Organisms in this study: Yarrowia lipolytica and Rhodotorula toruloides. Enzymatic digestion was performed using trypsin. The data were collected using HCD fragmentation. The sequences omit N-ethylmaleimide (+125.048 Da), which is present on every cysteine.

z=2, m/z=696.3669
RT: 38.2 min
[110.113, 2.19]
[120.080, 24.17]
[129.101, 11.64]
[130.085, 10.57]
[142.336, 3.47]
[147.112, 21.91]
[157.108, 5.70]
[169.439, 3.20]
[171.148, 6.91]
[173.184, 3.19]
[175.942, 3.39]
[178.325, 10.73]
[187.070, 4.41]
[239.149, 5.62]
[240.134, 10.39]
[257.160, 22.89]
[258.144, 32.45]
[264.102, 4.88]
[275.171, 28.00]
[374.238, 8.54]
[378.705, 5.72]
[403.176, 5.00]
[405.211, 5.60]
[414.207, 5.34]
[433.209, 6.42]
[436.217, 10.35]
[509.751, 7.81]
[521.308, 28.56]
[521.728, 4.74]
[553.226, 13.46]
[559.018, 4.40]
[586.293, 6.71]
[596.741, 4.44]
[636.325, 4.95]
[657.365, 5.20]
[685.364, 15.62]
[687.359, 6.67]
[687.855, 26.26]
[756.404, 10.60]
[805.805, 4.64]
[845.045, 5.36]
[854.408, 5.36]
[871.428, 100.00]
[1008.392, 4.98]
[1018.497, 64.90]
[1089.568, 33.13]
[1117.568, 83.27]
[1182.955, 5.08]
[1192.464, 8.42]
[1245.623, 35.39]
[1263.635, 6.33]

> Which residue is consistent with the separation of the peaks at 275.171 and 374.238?
The match is valine (V): gap 99.067, residue mass 99.068.

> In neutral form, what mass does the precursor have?
1390.719 Da, which is the difference m/z − 1.00728 multiplied by 2.

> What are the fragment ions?
ion	m/z
b8	871.428
b10	1117.568
b9	1018.497
b11	1245.623
y10-H2O	1089.568
y2-NH3	258.144
y4	521.308
y2	275.171
precursor-NH3++	687.855
imm. F	120.080
y2-H2O	257.160
y1	147.112
b6	685.364
y1-H2O	129.101
b7	756.404
y1-NH3	130.085
b8++	436.217
y3	374.238
b9++	509.751
b5	586.293
precursor-H2O++	687.359
internal-VADF	433.209
b7++	378.705
b8-NH3	854.408
b3	414.207
a6	657.365
y5	636.325
internal-AD	187.070

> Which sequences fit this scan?
RQEATVADFVQK 99%

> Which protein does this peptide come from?
Cell division control protein (AAT19DRAFT_9270, A0A2T0AJP0, Rhodotorula toruloides), residues 143 to 154; the same sequence is also encoded elsewhere (other genes: 1).

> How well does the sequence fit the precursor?
The calculated m/z is 696.3675, so the error is -0.9 ppm.

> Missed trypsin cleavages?
1, namely after R1.

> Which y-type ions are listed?
y1, y2, y3, y4 and y5.